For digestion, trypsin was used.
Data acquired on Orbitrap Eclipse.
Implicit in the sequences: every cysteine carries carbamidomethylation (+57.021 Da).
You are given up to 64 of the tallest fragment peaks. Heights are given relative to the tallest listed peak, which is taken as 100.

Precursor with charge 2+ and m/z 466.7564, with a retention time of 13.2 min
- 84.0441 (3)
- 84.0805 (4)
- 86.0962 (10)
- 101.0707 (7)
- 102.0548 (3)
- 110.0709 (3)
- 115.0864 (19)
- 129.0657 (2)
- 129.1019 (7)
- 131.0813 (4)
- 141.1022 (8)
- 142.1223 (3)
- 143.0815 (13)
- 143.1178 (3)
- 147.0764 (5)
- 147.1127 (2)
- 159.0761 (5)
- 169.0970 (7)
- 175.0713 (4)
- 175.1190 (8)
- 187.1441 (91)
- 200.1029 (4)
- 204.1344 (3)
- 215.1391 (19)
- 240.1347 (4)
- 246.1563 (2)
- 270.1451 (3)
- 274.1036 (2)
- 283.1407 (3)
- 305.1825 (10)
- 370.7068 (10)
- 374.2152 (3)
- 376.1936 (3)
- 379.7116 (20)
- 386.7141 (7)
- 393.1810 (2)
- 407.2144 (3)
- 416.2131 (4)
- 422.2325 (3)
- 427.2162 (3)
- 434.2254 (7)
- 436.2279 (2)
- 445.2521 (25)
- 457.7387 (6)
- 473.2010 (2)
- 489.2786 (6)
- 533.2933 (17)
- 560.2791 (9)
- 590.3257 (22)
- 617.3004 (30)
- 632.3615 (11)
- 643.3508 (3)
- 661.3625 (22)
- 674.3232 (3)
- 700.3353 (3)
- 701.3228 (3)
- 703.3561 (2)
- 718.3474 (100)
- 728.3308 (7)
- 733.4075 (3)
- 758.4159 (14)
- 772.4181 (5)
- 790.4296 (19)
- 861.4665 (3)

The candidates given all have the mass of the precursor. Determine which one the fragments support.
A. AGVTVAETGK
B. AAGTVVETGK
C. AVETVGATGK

AAGTVVETGK, candidate B. Matched b and y ions: 6 for A, 11 for B and 4 for C.

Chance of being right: 0.99
Ion assignments: 84.04 (immonium E-H2O), 84.08 (immonium K-NH3), 102.05 (immonium E), 115.09 (a2+), 129.10 (y1-H2O+), 143.08 (b2+), 147.11 (y1+), 200.10 (b3+), 204.13 (y2+), 283.14 (b4-H2O+), 305.18 (y3+), 386.71 (y8-H2O++), 416.21 (y4-H2O+), 422.23 (y9-H2O++), 434.23 (y4+), 533.29 (y5+), 632.36 (y6+), 733.41 (y7+), 772.42 (y8-H2O+), 790.43 (y8+), 861.47 (y9+)
Probable second peptide in the scan: TLTGDAQAR (2+, m/z 466.74): 175.12 (y1+), 215.14 (b2+), 246.16 (y2+), 374.22 (y3+), 445.25 (y4+), 560.28 (y5+), 617.30 (y6+), 718.35 (y7+)